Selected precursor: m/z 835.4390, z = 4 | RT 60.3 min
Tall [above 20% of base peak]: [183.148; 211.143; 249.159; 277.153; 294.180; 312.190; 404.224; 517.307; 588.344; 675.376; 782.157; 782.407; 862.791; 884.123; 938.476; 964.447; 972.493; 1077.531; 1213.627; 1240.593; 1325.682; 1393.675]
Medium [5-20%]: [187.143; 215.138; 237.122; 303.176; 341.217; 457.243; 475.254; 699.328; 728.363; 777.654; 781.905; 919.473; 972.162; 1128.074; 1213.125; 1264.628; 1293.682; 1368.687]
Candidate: LTPITYPQGLAM[Oxidation]AKEIGAVKYLEC[Carbamidomethyl]SALTQR [secure]
Modifications: oxidation on M12 and carbamidomethylation on C24
Calculated monoisotopic mass: 3337.7414 Da
Intensity explained: 87%
From protein: Ras-related C3 botulinum toxin substrate 1 (Rac1, P63001)
Neutral mass: 3337.727 Da
Residues whose order the peaks leave open: L1-T2, P7-Q8, G9-L10, A11-K14, E15-V19, E23-C24, Q29-R30
Matched peaks:
mz,ion
183.148,internal PI-CO
187.143,a2
211.143,internal PI
215.138,b2
249.159,internal YL-CO
277.153,internal YL
294.180,b3-H2O
303.176,y2
312.190,b3
341.217,internal IGAV
404.224,y3
475.254,internal PITY
517.307,y4
588.344,y5
675.376,y6
781.905,y28++++
782.157,y28++++ M+1
782.407,y28++++ M+2
884.123,y24+++
919.473,y16++
938.476,y25+++
964.447,y8
972.162,y26+++
972.493,y26+++ M+1
1077.531,y9
1128.074,y20++
1213.125,y22++
1213.627,y22++ M+1
1240.593,y10
1293.682,y24-CH4SO++
1325.682,y24++
1368.687,y11

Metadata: Species sampled: Mus musculus. The protease here was trypsin. Peptides were fragmented with HCD and the spectra were recorded on Orbitrap Fusion Lumos.